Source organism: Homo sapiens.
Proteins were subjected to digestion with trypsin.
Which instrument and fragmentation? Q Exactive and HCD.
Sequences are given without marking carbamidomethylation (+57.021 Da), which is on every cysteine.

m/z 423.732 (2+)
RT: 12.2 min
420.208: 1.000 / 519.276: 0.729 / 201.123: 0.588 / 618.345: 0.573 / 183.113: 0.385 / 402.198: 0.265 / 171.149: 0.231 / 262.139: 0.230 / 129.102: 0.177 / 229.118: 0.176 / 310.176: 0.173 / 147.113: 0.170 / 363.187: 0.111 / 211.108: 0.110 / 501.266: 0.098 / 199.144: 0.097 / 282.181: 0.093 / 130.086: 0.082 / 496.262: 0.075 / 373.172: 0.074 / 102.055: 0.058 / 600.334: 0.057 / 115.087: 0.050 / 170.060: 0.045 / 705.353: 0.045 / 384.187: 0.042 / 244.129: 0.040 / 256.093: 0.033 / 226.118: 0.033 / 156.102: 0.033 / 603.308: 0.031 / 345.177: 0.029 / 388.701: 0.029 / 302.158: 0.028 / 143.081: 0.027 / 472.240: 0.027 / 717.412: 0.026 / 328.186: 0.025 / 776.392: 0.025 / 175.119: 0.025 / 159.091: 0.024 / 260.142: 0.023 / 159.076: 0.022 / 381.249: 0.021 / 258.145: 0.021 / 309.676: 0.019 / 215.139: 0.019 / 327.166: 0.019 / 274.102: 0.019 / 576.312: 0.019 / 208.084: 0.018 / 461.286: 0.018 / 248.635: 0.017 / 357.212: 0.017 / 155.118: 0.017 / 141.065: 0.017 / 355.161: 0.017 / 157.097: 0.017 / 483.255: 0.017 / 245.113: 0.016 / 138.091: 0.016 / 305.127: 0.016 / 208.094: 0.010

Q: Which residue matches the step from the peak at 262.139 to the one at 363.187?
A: The residue mass of threonine (T) is 101.048, which matches the gap of 101.048.

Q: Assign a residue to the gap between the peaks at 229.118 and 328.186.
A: Spacing 99.068 -> valine (V), residue mass 99.068.

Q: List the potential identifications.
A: EVVVGTDK 99%

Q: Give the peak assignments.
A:
102.055,a1
129.102,y1-H2O
130.086,y1-NH3
141.065,internal GT-H2O
147.113,y1
157.097,internal VG
159.076,internal GT
171.149,internal VV-CO
199.144,internal VV
201.123,a2
211.108,b2-H2O
229.118,b2
244.129,y2-H2O
245.113,y2-NH3
256.093,internal GTD-H2O
258.145,internal VGT
260.142,y5^2
262.139,y2
274.102,internal GTD
309.676,y6^2
310.176,b3-H2O
328.186,b3
345.177,y3-H2O
357.212,internal VVGT
363.187,y3
373.172,internal VGTD
402.198,y4-H2O
420.208,y4
501.266,y5-H2O
519.276,y5
600.334,y6-H2O
618.345,y6
717.412,y7